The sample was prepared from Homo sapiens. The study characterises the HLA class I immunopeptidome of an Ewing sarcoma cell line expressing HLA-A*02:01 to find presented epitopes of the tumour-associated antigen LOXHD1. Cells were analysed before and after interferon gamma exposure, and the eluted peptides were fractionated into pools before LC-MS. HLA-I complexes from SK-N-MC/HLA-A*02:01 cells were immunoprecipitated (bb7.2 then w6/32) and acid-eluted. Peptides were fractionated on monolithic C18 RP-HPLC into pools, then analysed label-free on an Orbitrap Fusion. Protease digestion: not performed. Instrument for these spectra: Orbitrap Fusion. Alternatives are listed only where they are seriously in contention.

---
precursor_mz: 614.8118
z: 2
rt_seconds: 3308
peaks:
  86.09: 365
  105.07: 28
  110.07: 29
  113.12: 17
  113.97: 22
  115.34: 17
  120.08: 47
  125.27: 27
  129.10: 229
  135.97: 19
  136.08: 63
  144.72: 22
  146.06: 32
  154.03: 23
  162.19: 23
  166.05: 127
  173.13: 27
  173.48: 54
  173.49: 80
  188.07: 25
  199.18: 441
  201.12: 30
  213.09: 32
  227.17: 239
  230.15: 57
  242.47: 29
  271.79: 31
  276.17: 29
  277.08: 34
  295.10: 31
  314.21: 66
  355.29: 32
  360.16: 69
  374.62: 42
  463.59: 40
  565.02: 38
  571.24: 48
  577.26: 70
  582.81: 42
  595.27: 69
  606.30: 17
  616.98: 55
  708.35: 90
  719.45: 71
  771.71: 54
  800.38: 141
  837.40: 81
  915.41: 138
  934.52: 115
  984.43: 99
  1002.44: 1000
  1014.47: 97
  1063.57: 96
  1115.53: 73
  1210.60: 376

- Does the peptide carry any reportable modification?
  Yes, report oxidation on M10.

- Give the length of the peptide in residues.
  The peptide is 10 residues long.

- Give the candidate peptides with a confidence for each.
  #1 LLSDTKYLEM(ox) | 0.99

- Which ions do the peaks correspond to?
  166.05 → y1+
295.10 → y2+
571.24 → y4+
800.38 → y6+
915.41 → y7+
1002.44 → y8+
1115.53 → y9+
227.17 → b2+
314.21 → b3+
934.52 → b8+
1063.57 → b9+
277.08 → y2-H2O+
984.43 → y8-H2O+
199.18 → a2+
582.81 → precursor-CH4SO++
173.13 → internal-LS-CO
201.12 → internal-LS
230.15 → internal-TK
86.09 → imm L/I
136.08 → imm Y